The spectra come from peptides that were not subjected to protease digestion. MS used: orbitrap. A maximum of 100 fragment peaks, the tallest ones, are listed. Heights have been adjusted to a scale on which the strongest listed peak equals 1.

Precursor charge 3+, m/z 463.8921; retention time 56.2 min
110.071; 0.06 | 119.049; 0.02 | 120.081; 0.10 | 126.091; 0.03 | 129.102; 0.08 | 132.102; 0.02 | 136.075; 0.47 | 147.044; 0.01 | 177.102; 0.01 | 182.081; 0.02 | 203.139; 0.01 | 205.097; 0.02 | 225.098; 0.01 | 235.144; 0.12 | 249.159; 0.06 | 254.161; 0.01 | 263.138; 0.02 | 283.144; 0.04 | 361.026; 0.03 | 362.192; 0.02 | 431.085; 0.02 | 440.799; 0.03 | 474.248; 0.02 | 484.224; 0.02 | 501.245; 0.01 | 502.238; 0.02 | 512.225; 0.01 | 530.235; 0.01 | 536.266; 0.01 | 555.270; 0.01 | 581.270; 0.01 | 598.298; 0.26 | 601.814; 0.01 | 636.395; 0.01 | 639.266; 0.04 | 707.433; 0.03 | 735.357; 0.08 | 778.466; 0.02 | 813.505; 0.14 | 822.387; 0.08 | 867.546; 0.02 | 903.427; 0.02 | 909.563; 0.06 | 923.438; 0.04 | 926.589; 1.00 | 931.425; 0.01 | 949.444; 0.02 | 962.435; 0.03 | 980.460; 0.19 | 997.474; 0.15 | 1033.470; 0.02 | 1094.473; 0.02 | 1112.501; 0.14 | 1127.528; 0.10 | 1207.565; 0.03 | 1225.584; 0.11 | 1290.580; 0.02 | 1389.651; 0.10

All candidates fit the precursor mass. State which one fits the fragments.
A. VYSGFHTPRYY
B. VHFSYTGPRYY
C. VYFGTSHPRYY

Choice C (VYFGTSHPRYY). Matched b and y ions: 6 for A, 5 for B and 10 for C.

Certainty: 0.99
Annotated peaks:
m/z 182.08: y1
m/z 501.25: y3
m/z 598.30: y4
m/z 735.36: y5
m/z 822.39: y6
m/z 923.44: y7
m/z 980.46: y8
m/z 1127.53: y9
m/z 1290.58: y10
m/z 263.14: b2
m/z 484.22: y3-NH3
m/z 581.27: y4-NH3
m/z 235.14: a2
m/z 1389.65: prec
m/z 110.07: immonium H
m/z 120.08: immonium F
m/z 136.08: immonium Y